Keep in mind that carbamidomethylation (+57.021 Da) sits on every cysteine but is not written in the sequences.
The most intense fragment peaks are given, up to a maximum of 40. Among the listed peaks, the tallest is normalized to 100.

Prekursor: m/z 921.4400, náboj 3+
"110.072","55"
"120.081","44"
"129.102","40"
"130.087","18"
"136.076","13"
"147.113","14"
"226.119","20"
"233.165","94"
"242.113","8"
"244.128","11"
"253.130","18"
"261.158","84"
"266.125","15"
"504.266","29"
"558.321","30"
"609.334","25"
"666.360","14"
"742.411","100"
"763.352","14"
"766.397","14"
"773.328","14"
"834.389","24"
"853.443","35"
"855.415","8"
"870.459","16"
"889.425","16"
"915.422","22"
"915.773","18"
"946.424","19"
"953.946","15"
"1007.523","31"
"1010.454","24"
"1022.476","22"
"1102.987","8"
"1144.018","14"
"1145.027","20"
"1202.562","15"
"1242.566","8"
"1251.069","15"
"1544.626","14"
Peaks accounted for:
  147.11 y1 +K
  558.32 y5
  742.41 y7 +PS
  870.46 y8 +Q
  1007.52 y9 +H
  504.27 y9++
  609.33 y11++ +PL
  666.36 y12++ +N
  766.40 y14++ +AE
  889.43 y16++ +MD
  953.95 y17++ +E
  1022.48 y18++ +H
  1144.02 y20++ +GW
  834.39 y22+++ +VD
  261.16 b2 +FI
  855.42 b7
  1544.63 b13
  946.42 b16++ +PLH
  1010.45 b17++ +Q
  1251.07 b22++
  129.10 y1-H2O
  130.09 y1-NH3
  244.13 y2-NH3
  853.44 y8-NH3
  1242.57 b22-NH3++
  233.17 a2
  915.42 p-NH3+++
  226.12 internal QP
  266.13 internal HQ
  110.07 imm H
  120.08 imm F
Rank 1: FIVDGWHEMDAENPLHQPSPSLNK isolated at M+1
Estimated confidence: 90%
Other contenders: none
From protein: Hydroxyacyl-coenzyme A dehydrogenase, mitochondrial (HADH, Q16836)
Neutral mass: 2761.298 Da (M+1 peak)
Order taken from the database: F1-I2, V3-D4, G5-W6, M9-D10, A11-E12, P14-L15, P18-S19, P20-L22

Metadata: Species: Homo sapiens. Proteome characterization of gland-confined prostate tumours and adjacent non-malignant prostate tissue from formalin-fixed paraffin-embedded radical prostatectomy specimens. Each sample was quantified against a spiked-in Super-SILAC standard and fractionated by strong anion exchange; this part holds five samples of six fractions each. The sample: material: prostate tissue, formalin-fixed paraffin-embedded; method: Super-SILAC spike-in standard, SAX fractionation, Q Exactive; extract: whole cell protein extract, FASP digest. For digestion, trypsin was used. Note that fragmentation was by HCD.